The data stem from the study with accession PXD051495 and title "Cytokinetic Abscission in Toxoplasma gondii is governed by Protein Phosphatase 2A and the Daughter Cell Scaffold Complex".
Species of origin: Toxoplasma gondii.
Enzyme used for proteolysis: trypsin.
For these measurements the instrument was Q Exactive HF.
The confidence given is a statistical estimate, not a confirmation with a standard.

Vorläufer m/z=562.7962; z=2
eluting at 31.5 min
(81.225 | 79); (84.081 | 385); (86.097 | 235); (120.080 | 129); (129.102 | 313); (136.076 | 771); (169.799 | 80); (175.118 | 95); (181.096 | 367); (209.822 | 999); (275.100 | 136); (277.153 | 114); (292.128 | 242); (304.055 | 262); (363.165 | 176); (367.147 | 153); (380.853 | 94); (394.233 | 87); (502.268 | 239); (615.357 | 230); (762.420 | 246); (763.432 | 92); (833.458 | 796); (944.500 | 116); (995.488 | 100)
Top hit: YQAFLAQQR (0.99)
Formula: C51H77N15O14 | Precursor error: +0.4 ppm | Matched intensity: 50% | Backbone bonds with an ion: 5 of 8 | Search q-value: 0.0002 | Source protein: Brf1p family coiled coil protein (TGME49_232440, A0A125YMJ4)
Peak labels: Imm-L/I 86.097, Imm-F 120.080, Imm-Y 136.076, y1 175.118, b2-NH3 275.100, b2 292.128, b3 363.165, y4 502.268, y5 615.357, y6 762.420, y7 833.458